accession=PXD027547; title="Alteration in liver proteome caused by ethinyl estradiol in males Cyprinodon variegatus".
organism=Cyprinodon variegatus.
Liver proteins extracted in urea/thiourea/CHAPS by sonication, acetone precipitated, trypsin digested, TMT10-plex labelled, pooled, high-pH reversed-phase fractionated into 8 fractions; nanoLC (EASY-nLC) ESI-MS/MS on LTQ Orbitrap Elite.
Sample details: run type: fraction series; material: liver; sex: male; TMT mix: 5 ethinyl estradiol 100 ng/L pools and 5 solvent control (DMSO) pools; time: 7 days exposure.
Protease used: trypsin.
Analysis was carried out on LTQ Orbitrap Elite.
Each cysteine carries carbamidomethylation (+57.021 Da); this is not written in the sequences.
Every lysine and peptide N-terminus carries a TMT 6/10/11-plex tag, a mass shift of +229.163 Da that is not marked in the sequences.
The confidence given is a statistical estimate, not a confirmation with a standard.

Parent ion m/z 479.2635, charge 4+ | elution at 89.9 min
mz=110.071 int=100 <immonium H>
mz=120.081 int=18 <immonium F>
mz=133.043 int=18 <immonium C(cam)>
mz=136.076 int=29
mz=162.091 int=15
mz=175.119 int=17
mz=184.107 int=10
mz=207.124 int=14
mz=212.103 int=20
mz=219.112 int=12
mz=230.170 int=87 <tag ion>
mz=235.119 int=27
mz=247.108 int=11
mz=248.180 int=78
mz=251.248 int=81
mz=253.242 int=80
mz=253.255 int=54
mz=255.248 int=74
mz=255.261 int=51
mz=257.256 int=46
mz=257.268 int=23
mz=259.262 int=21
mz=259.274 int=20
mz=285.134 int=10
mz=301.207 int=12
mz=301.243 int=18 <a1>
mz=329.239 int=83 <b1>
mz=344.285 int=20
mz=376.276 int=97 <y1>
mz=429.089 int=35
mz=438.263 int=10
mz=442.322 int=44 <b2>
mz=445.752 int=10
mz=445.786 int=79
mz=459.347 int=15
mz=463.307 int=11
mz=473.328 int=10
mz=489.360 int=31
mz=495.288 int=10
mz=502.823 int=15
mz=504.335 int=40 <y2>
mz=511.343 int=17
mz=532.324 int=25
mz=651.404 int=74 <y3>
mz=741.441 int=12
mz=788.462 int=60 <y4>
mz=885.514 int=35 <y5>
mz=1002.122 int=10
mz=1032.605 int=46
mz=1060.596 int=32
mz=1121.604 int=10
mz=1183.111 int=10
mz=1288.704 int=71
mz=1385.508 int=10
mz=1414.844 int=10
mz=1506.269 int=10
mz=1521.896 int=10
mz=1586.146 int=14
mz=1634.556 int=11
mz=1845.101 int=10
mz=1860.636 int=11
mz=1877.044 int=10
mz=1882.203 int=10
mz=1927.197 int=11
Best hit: VICTDPNPHFQK
Estimated confidence: 99%
Modifications: only the fixed ones | Molecular formula: C80[13C]8H138N20[15N]2O23S | Explained intensity: 34% | Bond coverage: 7 of 11 | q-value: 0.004 | Source protein: Thiol methyltransferase 1A (A0A3Q2DLE0) | Protein positions: 93-104